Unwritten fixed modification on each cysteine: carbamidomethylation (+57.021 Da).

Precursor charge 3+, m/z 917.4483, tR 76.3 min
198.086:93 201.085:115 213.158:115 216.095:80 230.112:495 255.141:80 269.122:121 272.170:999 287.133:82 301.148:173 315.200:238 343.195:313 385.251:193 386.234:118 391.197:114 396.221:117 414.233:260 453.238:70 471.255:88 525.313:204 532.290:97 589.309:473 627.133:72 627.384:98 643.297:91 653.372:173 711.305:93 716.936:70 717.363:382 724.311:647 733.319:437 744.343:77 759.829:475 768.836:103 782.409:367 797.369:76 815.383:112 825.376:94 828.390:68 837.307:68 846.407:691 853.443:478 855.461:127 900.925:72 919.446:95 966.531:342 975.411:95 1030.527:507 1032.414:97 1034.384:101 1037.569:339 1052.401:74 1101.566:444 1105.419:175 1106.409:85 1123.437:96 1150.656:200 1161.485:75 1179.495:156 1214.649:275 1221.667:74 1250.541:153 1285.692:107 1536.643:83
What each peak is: y2 at 272.170, y3 at 385.251, y4 at 532.290, y5 at 589.309, y6 at 717.363, y7 at 846.407, y9 at 1030.527, y10 at 1101.566, y11 at 1214.649, y12 at 1285.692, b3 at 230.112, b4 at 343.195, b5 at 414.233, b6 at 471.255, b8 at 643.297, b9 at 744.343, b10 at 815.383, b11 at 975.411, b13 at 1179.495, b14 at 1250.541, y2-NH3 at 255.141, y5-CH4SO at 525.313, y6-CH4SO at 653.372, y7-CH4SO at 782.409, y7-H2O at 828.390, y8-CH4SO at 853.443, y9-CH4SO at 966.531, y10-CH4SO at 1037.569, y11-CH4SO at 1150.656, b5-H2O at 396.221, b6-H2O at 453.238, b10-H2O at 797.369, b13-H2O at 1161.485, a4 at 315.200, a5 at 386.234, int(NT-H2O) at 198.086, int(AE) at 201.085, int(NT) at 216.095, int(ANT-H2O) at 269.122, int(ANT) at 287.133
Call: TGAIAGGDTACGFANTALALAEQGM[Oxidation]IPR
ID confidence: 99%
Calculated monoisotopic mass: 2749.3163 Da; Precursor error: +2.4 ppm; Matched intensity: 72%; Bond coverage: 20 of 27; Order taken from the database: T1-A3, G7-D8, G12-F13, N15-T16, L20-A21, P27-R28

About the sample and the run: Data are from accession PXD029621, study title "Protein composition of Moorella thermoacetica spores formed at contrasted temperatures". The sample under study is from Moorella thermoacetica ATCC 39073. The sample: strain: ATCC 39073; material: spores; treatment: sporulation at 55 °C; medium: meat liver agar; extract: total spore protein extract. The peptides come from proteins digested with trypsin. Setup: Exactive Plus, HCD.